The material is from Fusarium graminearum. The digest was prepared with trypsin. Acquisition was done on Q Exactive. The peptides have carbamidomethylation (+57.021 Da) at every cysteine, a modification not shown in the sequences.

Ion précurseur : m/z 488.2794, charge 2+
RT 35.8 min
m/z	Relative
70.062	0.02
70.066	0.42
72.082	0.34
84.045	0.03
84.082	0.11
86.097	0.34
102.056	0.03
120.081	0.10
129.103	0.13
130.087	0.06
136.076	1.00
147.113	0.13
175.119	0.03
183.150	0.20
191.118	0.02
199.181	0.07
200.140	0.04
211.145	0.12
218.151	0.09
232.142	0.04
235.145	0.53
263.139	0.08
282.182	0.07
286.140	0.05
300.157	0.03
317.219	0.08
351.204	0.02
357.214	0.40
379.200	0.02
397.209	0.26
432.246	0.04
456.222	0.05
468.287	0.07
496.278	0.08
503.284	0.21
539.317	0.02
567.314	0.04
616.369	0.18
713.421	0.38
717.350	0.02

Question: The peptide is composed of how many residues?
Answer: 9 amino acid residues.

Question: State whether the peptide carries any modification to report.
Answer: The answer is no.

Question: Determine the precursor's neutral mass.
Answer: 974.544 Da, found by subtracting 1.00728 from the m/z and multiplying the difference by 2.

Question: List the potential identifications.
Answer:
  VYPLADVAK: 0.99

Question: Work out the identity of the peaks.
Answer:
mz,ion
147.113,y_1
218.151,y_2
317.219,y_3
432.246,y_4
503.284,y_5
616.369,y_6
713.421,y_7
357.214,y_7 2+
263.139,b_2
129.103,y_1-H2O
130.087,y_1-NH3
200.140,y_2-H2O
235.145,a_2
183.150,int. PL-CO
211.145,int. PL
282.182,int. PLA
286.140,int. ADV
300.157,int. LAD
397.209,int. PLAD
496.278,int. PLADV
567.314,int. PLADVA
70.066,imm. P
72.082,imm. V
84.082,imm. K-NH3
86.097,imm. L/I
136.076,imm. Y

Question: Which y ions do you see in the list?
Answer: y1, y2, y3, y4, y5, y6 and y7.

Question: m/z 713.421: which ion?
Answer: The ion observed at m/z 713.421 is y_7. It represents the last 7 residues (PLADVAK), charge 1+.

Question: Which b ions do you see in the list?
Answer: b2.